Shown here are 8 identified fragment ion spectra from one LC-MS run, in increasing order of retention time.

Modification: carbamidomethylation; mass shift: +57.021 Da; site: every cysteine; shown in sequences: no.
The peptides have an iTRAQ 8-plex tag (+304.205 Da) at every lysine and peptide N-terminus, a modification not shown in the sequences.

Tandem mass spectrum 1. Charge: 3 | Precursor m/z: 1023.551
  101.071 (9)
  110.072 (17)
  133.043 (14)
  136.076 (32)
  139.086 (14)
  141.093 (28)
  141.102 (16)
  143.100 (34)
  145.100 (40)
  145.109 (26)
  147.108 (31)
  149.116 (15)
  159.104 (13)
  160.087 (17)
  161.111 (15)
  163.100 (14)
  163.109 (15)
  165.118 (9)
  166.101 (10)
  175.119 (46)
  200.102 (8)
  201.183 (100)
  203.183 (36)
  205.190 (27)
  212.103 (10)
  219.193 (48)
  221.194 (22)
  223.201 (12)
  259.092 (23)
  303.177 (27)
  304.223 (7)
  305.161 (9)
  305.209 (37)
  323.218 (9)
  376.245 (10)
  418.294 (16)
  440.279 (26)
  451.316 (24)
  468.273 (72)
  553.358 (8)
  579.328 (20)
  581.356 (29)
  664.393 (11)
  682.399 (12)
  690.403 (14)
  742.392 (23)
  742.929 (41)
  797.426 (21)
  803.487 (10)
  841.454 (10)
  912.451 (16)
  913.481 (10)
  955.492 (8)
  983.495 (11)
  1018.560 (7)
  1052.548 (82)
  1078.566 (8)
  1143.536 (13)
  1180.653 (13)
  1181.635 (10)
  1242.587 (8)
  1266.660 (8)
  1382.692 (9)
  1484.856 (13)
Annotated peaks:
m/z 133.043: imm(C(cam))
m/z 136.076: imm(Y)
m/z 175.119: y1
m/z 305.161: y2-NH3
m/z 305.209: tag ion
m/z 440.279: a1
m/z 468.273: b1
m/z 553.358: a2
m/z 579.328: y5
m/z 581.356: b2
m/z 664.393: b3-H2O
m/z 682.399: b3
m/z 742.392: y6
m/z 742.929: y10²⁺
m/z 797.426: b4
m/z 841.454: y7
m/z 912.451: b5
m/z 955.492: y8
m/z 983.495: b6
m/z 1052.548: y9
m/z 1143.536: b7
m/z 1242.587: b8
m/z 1484.856: y10
Ranked matches:
- YLTN[Deamidated]DACVLLDKPNVYGSIFR as its M+1 isotope (good)
Stretches of unproven order: L9-D11, G17-F20

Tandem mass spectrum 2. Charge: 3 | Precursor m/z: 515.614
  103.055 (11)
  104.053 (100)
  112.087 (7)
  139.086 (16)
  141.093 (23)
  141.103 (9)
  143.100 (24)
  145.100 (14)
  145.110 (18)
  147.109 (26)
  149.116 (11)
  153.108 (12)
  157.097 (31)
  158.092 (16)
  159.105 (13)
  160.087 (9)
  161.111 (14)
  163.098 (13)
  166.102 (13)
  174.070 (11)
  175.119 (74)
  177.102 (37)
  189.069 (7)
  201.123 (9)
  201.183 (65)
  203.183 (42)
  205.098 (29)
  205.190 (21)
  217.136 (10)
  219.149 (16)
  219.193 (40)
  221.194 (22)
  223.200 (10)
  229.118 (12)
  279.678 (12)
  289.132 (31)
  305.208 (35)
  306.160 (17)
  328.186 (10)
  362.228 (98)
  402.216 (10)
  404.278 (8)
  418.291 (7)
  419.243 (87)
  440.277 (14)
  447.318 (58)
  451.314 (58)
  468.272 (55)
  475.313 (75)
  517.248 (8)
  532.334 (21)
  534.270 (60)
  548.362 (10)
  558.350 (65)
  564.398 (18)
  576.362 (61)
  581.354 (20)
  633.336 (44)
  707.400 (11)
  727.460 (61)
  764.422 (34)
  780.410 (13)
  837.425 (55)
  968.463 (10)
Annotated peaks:
m/z 104.053: imm(M)
m/z 112.087: imm(R-NH3)
m/z 158.092: y1-NH3
m/z 175.119: y1
m/z 177.102: GF-CO internal
m/z 189.069: MG internal
m/z 201.123: DL-CO internal
m/z 205.098: GF internal
m/z 229.118: DL internal
m/z 289.132: y2-NH3
m/z 306.160: y2
m/z 328.186: VDL internal
m/z 362.228: b1
m/z 402.216: y3-NH3
m/z 419.243: y3
m/z 447.318: a2
m/z 475.313: b2
m/z 517.248: y4-NH3
m/z 534.270: y4
m/z 548.362: a3
m/z 558.350: b3-H2O
m/z 576.362: b3
m/z 633.336: y5
m/z 707.400: b4
m/z 764.422: b5
m/z 780.410: y6
m/z 837.425: y7
m/z 968.463: y8
Ranked matches:
- GITMGFVDLMR as its M+1 isotope (firm)
Stretches of unproven order: none

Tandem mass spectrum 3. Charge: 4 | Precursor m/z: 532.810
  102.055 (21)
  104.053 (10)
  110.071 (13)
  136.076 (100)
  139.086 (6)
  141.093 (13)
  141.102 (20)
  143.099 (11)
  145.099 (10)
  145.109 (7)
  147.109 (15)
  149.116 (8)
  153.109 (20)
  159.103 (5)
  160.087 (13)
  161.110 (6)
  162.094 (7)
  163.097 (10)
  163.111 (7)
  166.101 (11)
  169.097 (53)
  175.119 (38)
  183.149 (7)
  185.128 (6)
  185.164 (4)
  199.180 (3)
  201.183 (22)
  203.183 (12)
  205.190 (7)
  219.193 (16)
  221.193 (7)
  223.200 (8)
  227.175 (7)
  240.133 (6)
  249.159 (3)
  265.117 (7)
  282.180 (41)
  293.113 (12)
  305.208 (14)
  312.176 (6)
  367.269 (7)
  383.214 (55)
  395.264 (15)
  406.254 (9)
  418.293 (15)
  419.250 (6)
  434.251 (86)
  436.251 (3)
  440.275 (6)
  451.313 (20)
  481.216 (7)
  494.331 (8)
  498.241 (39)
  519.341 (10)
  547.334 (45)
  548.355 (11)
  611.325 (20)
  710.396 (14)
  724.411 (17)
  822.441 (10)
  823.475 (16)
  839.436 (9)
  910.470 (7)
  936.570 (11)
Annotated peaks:
m/z 102.055: imm(E)
m/z 110.071: imm(H)
m/z 136.076: imm(Y)
m/z 141.102: AP-CO internal
m/z 169.097: AP internal
m/z 175.119: y1
m/z 185.128: AL internal
m/z 199.180: LL-CO internal
m/z 227.175: LL internal
m/z 240.133: APA internal
m/z 265.117: YE-CO internal
m/z 282.180: PAL internal
m/z 293.113: YE internal
m/z 312.176: y2
m/z 383.214: y3
m/z 395.264: PALL internal
m/z 406.254: a1
m/z 434.251: b1
m/z 481.216: y4-NH3
m/z 494.331: PALLV internal
m/z 498.241: y4
m/z 519.341: a2
m/z 547.334: b2
m/z 611.325: y5
m/z 710.396: b3
m/z 724.411: y6
m/z 823.475: y7
m/z 839.436: b4
m/z 910.470: b5
m/z 936.570: y8
Ranked matches:
- EIYEAPALLVLIDAHR as its M+1 isotope (firm)
Stretches of unproven order: P6-L8

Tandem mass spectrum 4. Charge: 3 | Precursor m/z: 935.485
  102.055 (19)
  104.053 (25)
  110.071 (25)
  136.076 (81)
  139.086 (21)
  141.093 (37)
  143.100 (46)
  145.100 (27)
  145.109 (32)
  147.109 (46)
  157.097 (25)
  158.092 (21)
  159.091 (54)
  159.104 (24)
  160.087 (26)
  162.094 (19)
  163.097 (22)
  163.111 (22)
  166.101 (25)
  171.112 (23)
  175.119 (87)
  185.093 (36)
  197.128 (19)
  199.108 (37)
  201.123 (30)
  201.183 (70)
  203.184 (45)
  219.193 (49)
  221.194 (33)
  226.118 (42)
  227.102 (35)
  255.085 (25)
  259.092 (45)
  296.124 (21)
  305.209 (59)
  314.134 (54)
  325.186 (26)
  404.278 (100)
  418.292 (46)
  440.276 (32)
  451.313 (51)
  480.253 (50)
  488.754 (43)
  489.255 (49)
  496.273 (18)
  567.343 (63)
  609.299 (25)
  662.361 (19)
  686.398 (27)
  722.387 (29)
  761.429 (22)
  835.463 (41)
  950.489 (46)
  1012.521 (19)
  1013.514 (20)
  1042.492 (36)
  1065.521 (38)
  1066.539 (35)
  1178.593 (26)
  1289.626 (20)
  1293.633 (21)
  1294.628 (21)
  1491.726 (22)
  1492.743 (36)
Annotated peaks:
m/z 102.055: imm(E)
m/z 136.076: imm(Y)
m/z 158.092: y1-NH3
m/z 175.119: y1
m/z 296.124: PTD-H2O internal
m/z 305.209: tag ion
m/z 314.134: PTD internal
m/z 404.278: b1
m/z 480.253: y4
m/z 567.343: b2
m/z 609.299: y5
m/z 722.387: y6
m/z 835.463: y7
m/z 950.489: y8
m/z 1012.521: b6
m/z 1065.521: y9
m/z 1178.593: y10
m/z 1293.633: y11
m/z 1294.628: y11 13C
m/z 1491.726: y13
Ranked matches:
- VYTTENVLSPTDLDDLIEAAYR as its M+2 isotope (good)
Stretches of unproven order: T3-N6, V7-S9, P10-T11, A19-Y21

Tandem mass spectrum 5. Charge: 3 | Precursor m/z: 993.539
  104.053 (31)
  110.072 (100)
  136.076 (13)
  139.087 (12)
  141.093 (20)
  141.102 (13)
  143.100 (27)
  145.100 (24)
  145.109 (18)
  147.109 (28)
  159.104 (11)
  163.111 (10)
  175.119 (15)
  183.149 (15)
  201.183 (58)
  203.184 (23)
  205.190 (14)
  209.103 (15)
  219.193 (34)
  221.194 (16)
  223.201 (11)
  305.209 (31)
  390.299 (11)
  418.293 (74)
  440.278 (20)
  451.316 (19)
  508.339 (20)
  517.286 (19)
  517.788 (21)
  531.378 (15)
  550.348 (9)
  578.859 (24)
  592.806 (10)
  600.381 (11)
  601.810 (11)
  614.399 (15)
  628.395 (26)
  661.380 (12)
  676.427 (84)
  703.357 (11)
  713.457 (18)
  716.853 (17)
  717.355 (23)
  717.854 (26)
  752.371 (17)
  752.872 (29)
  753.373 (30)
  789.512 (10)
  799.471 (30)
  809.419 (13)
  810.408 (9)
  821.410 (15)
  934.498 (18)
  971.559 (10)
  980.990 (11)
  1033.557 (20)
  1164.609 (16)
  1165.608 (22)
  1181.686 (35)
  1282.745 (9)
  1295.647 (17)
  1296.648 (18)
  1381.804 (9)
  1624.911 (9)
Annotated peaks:
m/z 104.053: imm(M)
m/z 110.072: imm(H)
m/z 305.209: tag ion
m/z 390.299: a1
m/z 418.293: b1
m/z 451.316: y1
m/z 508.339: y2
m/z 661.380: b4
m/z 676.427: y4
m/z 716.853: b10²⁺
m/z 717.355: b10²⁺ 13C
m/z 717.854: b10²⁺ 13C2
m/z 752.371: b11²⁺
m/z 752.872: b11²⁺ 13C
m/z 753.373: b11²⁺ 13C2
m/z 789.512: y5
m/z 821.410: b5
m/z 934.498: b6
m/z 1033.557: b7
m/z 1164.609: b8
m/z 1165.608: b8 13C
m/z 1295.647: b9
m/z 1296.648: b9 13C
Ranked matches:
- IGADCIVMMHALVQDVEIPAGK as its M+3 isotope (good)
Stretches of unproven order: G2-D4, L12-E17, P19-A20

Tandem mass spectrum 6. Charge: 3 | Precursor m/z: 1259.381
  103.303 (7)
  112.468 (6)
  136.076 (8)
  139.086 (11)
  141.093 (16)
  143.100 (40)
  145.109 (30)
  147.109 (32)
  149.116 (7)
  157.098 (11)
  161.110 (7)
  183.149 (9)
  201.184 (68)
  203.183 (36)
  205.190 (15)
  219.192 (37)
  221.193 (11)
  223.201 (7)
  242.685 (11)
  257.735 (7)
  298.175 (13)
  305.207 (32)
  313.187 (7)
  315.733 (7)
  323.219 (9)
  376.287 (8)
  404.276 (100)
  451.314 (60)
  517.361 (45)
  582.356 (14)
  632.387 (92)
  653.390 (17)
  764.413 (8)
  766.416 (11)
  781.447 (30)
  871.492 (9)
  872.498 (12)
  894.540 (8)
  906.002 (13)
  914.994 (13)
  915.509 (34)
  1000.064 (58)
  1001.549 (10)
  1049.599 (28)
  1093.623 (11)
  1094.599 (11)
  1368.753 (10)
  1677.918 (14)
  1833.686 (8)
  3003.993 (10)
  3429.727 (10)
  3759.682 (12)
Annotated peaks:
m/z 136.076: imm(Y)
m/z 298.175: PIS internal
m/z 305.207: tag ion
m/z 313.187: QAI internal
m/z 376.287: a1
m/z 404.276: b1
m/z 451.314: y1
m/z 517.361: b2
m/z 582.356: y2
m/z 632.387: b3
m/z 653.390: y3
m/z 764.413: y4-NH3
m/z 781.447: y4
m/z 871.492: b10²⁺
m/z 894.540: y5
m/z 906.002: b11-H2O²⁺
m/z 1000.064: b13²⁺
m/z 1049.599: b14²⁺
m/z 1093.623: y7
Ranked matches:
- VLN[Deamidated]GLKETYNSLGVPISSTVQAIQAMK as its M+1 isotope (good)
Stretches of unproven order: G4-N10, S11-G13, P15-V20, Q21-A22

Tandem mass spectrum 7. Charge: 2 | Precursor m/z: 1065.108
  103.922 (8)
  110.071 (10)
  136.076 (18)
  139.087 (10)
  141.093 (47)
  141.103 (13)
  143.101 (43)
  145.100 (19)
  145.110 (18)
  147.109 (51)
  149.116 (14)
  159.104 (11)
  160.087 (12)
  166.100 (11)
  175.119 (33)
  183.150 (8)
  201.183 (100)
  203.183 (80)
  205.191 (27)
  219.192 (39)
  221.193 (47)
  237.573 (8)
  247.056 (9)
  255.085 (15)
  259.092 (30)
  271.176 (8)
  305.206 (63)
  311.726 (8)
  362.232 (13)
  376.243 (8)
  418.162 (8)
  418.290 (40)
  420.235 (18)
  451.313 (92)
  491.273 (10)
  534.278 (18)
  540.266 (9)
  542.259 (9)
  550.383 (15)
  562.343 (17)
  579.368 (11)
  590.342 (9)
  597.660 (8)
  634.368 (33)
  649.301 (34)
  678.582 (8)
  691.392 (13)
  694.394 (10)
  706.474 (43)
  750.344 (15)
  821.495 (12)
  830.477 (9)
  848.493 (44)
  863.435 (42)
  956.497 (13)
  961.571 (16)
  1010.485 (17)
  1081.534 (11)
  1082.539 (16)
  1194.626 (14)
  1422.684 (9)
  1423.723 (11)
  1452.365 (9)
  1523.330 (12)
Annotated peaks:
m/z 362.232: b1
m/z 451.313: y1
m/z 534.278: b3
m/z 550.383: y2
m/z 649.301: b4
m/z 706.474: y4
m/z 750.344: b5
m/z 821.495: y5
m/z 863.435: b6
m/z 1010.485: b7
m/z 1081.534: b8
m/z 1082.539: b8 13C
m/z 1194.626: b9
Ranked matches:
- GGDDTLFALIDGVVK as its M+1 isotope (firm)
Stretches of unproven order: G2-D3, G12-V13

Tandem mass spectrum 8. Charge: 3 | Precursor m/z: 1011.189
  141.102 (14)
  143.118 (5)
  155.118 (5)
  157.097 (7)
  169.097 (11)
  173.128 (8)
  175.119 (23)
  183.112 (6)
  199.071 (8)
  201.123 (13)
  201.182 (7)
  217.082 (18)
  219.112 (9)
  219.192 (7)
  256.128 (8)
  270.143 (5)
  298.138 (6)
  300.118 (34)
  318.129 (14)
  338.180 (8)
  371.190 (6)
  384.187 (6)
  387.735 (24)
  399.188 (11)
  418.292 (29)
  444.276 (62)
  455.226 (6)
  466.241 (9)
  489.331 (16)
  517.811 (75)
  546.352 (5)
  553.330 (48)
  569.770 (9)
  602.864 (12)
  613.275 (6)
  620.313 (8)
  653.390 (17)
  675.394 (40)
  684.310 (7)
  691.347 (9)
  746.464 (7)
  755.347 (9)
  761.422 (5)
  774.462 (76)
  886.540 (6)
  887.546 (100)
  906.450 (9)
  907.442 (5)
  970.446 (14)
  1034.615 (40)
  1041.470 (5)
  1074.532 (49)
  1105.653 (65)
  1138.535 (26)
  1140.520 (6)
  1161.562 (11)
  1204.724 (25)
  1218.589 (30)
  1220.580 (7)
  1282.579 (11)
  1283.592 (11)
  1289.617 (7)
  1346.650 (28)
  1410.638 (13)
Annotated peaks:
m/z 141.102: PA-CO internal
m/z 157.097: VG internal
m/z 169.097: PA internal
m/z 173.128: VT-CO internal
m/z 175.119: y1
m/z 183.112: VT-H2O internal
m/z 199.071: TD-H2O internal
m/z 201.123: VT internal
m/z 217.082: TD internal
m/z 219.112: FA internal
m/z 256.128: SPA internal
m/z 300.118: TDT-H2O internal
m/z 318.129: TDT internal
m/z 338.180: y2
m/z 384.187: PASQ internal
m/z 418.292: b1
m/z 455.226: PASQA internal
m/z 466.241: y3
m/z 489.331: b2
m/z 546.352: b3
m/z 569.770: y10²⁺
m/z 613.275: y4
m/z 620.313: y5-CH4SO
m/z 675.394: b4
m/z 684.310: y5
m/z 691.347: y6-CH4SO
m/z 746.464: a5
m/z 755.347: y6
m/z 774.462: b5
m/z 887.546: b6
m/z 970.446: y8
m/z 1034.615: b7
m/z 1041.470: y9
m/z 1074.532: y10-CH4SO
m/z 1105.653: b8
m/z 1138.535: y10
m/z 1161.562: y11-CH4SO
m/z 1204.724: b9
m/z 1218.589: y12-CH4SO
m/z 1282.579: y12
m/z 1283.592: y12 13C
m/z 1289.617: y13-CH4SO
m/z 1410.638: y14
Ranked matches:
- LAGEVIFAVTDTVGAGSPASQAAM[Oxidation]QYR as its M+1 isotope (firm)
Stretches of unproven order: T10-V13, G14-A15, G16-S17, S20-Q21

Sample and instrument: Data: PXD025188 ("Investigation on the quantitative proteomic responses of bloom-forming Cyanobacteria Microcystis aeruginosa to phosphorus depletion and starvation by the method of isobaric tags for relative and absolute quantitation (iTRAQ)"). Sample origin: Microcystis aeruginosa. Cells ground in liquid nitrogen, TCA/acetone precipitation, SDT lysis, FASP trypsin digestion, 8-plex iTRAQ labelling, pooled, SCX fractionation into 15 fractions, C18 nanoLC-MS/MS (60 min) on Q Exactive, positive mode, top-10 HCD. Recorded for this sample: strain: FACHB-905; material: cells; medium: BG-11 with varied phosphorus; time: 7 days; mixed conditions: phosphorus 5.4 mg/L (2 replicates), 0.054 mg/L (3 replicates), 0 mg/L (3 replicates); fraction: SCX fraction 9. Proteolysis: trypsin. Acquisition: HCD on Q Exactive HF.